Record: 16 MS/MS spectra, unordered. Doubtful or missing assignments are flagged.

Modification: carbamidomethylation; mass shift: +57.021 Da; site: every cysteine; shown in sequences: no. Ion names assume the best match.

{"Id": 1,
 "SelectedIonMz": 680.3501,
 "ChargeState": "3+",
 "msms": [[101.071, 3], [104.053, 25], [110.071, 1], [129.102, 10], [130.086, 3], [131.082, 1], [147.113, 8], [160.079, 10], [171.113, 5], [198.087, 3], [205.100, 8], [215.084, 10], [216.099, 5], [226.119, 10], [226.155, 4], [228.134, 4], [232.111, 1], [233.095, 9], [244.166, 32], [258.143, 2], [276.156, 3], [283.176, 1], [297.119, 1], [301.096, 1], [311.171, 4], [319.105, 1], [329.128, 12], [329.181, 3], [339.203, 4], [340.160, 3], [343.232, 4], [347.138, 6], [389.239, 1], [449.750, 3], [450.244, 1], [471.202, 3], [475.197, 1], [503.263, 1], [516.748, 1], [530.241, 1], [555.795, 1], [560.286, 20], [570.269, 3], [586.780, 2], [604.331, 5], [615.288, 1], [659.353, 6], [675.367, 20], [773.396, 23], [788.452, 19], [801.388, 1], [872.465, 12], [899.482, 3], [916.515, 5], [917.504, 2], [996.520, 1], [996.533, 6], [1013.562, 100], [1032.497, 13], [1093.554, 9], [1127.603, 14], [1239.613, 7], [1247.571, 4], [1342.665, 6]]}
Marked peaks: no ion series assigned
Best match: unknown

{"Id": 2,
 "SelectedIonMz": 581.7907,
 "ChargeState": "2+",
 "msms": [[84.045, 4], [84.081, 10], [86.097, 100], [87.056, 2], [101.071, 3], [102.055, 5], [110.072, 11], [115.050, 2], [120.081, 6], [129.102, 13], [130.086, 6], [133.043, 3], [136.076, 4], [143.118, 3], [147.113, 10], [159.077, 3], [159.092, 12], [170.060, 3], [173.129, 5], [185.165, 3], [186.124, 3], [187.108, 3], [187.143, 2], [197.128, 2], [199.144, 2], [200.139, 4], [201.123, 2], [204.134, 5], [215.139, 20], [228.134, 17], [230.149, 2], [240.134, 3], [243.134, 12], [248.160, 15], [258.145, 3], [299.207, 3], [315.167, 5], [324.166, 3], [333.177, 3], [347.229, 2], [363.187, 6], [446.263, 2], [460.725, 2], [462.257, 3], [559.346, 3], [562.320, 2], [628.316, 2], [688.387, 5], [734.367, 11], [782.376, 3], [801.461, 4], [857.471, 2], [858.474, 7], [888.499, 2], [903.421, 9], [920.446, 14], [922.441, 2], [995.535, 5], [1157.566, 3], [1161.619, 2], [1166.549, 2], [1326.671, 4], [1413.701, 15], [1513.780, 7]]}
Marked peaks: no ion series assigned
Best match: not identified

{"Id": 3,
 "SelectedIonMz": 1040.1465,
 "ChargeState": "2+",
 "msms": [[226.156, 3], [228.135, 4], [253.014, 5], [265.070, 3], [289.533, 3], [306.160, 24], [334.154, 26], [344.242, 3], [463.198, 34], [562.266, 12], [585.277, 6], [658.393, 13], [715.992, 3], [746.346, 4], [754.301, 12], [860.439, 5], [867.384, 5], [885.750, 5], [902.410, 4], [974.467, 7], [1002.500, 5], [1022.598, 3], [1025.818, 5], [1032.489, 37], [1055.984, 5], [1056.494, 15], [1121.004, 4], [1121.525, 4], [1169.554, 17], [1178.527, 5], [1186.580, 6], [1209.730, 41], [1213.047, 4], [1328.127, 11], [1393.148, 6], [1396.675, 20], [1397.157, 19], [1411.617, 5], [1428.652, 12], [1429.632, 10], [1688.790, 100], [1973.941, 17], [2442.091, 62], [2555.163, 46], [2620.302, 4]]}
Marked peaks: no ion series assigned
Best match: unidentified

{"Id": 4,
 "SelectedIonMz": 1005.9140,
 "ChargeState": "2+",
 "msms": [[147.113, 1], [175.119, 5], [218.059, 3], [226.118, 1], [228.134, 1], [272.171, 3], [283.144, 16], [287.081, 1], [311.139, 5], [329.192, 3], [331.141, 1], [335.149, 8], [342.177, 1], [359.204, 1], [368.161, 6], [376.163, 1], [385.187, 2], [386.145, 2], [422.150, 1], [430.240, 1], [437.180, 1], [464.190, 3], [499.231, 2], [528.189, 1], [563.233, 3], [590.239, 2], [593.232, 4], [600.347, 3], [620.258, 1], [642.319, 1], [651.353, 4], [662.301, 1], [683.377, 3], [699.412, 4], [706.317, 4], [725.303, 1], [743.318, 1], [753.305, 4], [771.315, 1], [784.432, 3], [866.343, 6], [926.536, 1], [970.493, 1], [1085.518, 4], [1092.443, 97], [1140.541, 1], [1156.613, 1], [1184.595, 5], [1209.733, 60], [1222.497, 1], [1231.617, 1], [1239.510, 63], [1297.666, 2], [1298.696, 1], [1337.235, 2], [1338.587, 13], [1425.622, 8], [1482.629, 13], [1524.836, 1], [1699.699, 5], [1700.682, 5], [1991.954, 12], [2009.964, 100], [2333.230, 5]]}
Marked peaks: no ion series assigned
Best match: no peptide assigned

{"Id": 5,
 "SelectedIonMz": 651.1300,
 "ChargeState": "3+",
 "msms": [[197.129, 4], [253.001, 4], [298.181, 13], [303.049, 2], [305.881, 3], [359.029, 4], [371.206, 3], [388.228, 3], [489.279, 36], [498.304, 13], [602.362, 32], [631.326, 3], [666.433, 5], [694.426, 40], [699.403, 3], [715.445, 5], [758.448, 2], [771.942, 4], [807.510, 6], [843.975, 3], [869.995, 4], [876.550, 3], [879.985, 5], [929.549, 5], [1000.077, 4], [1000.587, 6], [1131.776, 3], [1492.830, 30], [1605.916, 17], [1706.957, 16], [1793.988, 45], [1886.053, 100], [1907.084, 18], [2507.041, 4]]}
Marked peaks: no ion series assigned
Best match: no reliable match

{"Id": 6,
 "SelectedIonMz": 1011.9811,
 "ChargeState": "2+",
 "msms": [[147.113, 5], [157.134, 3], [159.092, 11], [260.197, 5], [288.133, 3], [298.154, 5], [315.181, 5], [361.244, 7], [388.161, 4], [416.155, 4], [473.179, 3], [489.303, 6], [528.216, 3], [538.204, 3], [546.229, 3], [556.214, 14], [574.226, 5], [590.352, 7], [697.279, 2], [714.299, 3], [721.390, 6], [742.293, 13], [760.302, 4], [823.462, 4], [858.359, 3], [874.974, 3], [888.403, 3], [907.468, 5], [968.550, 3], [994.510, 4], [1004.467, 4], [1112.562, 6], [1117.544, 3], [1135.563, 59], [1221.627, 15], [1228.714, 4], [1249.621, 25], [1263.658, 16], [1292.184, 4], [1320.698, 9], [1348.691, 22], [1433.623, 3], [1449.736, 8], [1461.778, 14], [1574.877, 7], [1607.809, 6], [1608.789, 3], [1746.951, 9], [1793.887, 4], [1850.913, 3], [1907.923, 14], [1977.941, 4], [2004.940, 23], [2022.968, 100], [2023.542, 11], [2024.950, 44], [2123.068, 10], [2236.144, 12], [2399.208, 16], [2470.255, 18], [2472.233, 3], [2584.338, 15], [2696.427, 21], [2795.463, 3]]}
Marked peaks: no ion series assigned
Best match: not identified

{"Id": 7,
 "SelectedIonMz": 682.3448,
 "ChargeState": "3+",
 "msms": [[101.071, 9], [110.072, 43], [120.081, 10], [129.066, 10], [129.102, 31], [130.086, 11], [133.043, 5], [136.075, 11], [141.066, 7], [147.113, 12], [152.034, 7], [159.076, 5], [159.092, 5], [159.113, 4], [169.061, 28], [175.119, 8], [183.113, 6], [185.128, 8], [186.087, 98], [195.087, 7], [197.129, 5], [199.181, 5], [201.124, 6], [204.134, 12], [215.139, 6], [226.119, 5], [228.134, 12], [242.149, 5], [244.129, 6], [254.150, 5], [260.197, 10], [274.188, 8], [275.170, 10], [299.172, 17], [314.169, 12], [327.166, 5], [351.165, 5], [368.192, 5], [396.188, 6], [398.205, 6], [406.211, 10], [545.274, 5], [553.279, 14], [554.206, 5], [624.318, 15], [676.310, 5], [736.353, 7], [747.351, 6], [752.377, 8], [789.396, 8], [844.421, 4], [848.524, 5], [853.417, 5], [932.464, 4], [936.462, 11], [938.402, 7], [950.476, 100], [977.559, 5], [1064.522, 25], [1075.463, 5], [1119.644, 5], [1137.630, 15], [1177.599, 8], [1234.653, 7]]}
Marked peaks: no ion series assigned
Best match: not identified

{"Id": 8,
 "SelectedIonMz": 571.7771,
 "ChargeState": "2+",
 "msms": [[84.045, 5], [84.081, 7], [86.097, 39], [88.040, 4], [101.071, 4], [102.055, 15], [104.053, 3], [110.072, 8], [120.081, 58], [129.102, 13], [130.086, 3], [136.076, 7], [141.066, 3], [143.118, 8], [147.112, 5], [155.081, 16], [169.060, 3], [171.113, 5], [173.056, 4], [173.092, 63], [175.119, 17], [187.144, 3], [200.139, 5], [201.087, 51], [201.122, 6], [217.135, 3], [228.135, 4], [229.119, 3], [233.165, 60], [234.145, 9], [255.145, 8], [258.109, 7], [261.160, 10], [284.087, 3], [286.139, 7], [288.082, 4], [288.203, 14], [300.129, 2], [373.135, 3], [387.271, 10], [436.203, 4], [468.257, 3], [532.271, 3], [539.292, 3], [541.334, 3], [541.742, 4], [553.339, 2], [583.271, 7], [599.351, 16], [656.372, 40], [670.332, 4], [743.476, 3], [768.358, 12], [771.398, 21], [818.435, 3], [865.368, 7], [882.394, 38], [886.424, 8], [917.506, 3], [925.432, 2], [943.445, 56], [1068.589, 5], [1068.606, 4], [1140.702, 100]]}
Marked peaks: no ion series assigned
Best match: no reliable match

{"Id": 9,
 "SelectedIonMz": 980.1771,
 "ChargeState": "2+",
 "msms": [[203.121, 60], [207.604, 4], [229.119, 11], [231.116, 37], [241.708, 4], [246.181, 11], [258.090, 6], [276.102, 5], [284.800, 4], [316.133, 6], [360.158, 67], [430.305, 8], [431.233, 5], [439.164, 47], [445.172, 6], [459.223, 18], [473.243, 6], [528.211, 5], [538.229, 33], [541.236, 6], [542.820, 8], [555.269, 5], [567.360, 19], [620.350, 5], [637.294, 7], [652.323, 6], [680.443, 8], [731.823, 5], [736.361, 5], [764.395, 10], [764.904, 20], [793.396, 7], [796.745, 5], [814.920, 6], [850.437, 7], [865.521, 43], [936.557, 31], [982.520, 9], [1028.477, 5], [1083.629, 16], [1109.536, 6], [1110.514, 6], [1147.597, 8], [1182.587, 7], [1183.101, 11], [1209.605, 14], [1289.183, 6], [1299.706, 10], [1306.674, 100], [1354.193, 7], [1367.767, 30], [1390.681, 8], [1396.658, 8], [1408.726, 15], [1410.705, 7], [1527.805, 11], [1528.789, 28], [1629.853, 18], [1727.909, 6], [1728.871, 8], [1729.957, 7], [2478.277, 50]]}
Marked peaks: no ion series assigned
Best match: no peptide assigned

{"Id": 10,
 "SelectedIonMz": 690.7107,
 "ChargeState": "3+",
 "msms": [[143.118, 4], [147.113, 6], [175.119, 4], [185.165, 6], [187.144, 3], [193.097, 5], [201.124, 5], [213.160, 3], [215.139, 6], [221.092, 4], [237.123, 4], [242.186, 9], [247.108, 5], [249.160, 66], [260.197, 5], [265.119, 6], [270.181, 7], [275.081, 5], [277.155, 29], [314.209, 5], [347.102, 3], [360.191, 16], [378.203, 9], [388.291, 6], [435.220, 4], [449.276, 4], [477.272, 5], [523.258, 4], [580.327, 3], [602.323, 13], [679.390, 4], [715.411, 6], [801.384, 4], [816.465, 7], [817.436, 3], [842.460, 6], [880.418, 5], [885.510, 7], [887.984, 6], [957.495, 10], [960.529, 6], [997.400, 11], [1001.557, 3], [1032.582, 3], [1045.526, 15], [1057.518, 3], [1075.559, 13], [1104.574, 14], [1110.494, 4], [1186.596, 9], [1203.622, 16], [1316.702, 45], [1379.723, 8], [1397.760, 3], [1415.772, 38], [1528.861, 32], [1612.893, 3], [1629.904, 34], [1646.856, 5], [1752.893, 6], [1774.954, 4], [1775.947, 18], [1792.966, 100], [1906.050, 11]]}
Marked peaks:
mz,ion
147.113,y(1)
187.144,y(3)(2+)
201.124,b(2)
242.186,y(2)-H2O
260.197,y(2)
314.209,b(3)
1186.596,b(10)
1379.723,y(11)
Best match: VTLLTYFANYMDKHLLK [0.30]

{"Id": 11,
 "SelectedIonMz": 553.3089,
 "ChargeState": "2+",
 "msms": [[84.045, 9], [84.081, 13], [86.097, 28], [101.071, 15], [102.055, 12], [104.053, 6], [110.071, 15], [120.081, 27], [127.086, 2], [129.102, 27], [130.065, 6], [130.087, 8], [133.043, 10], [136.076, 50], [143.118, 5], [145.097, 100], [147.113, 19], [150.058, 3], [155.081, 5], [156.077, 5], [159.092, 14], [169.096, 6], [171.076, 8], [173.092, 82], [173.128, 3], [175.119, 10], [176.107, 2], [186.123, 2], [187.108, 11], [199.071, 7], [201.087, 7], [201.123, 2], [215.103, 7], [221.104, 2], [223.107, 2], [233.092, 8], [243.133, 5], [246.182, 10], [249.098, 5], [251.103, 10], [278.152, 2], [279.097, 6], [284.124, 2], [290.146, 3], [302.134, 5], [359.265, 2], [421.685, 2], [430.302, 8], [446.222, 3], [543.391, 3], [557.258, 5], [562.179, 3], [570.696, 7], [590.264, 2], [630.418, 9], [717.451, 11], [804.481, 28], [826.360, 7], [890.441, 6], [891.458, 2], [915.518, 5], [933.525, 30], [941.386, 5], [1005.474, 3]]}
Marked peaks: no ion series assigned
Best match: unassigned

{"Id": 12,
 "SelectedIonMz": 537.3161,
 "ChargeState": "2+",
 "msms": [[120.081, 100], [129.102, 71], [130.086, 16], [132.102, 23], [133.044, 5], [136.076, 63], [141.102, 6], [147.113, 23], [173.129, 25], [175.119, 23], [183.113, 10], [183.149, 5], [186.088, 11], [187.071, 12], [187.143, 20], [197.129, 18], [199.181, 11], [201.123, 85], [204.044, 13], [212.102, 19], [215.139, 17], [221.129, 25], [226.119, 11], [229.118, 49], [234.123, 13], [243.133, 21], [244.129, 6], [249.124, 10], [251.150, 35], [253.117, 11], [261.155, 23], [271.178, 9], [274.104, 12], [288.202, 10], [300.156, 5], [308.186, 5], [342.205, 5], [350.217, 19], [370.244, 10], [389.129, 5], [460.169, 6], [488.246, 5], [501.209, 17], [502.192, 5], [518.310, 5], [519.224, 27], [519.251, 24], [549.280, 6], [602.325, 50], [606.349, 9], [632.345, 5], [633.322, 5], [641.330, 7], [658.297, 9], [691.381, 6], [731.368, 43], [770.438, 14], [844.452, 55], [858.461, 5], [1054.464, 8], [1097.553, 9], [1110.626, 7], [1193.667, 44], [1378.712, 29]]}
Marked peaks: no ion series assigned
Best match: unidentified

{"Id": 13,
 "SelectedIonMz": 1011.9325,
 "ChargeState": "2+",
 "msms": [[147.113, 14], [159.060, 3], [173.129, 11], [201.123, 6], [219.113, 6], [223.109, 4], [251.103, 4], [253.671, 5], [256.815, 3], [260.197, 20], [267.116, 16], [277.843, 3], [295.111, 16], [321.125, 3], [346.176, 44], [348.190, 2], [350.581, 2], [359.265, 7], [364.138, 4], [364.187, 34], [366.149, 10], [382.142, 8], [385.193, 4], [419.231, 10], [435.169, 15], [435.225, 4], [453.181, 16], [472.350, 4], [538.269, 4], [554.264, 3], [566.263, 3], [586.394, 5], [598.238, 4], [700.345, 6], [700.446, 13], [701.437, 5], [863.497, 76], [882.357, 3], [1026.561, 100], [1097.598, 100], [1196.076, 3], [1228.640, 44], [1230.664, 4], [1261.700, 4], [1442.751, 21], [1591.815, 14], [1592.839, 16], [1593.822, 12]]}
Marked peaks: no ion series assigned
Best match: unidentified

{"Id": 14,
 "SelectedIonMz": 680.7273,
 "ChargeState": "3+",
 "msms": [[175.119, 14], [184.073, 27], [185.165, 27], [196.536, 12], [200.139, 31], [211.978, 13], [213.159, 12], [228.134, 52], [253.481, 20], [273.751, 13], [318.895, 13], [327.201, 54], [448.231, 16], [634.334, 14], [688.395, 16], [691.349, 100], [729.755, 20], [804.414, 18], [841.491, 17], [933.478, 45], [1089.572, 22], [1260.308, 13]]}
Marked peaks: no ion series assigned
Best match: unknown

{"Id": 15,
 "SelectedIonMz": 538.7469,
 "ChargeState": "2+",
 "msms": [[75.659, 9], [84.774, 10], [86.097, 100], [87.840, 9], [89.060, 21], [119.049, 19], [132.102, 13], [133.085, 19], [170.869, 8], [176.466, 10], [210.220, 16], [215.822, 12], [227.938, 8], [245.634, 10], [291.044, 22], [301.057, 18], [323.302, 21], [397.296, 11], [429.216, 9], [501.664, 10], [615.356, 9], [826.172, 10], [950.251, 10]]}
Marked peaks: no ion series assigned
Best match: unassigned

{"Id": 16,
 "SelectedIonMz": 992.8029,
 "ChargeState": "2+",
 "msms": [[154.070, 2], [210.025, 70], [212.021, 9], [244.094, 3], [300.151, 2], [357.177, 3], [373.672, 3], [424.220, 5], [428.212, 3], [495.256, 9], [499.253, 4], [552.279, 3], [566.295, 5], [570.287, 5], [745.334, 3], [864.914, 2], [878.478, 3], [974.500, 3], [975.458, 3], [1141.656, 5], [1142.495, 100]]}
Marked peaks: no ion series assigned
Best match: unknown

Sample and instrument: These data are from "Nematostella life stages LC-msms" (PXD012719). Sampled organism(s): Nematostella vectensis. Protease used: trypsin. Acquired on Q Exactive. These are deconvoluted peaks, so an ion of higher charge, the precursor included, can appear at its 1+ m/z.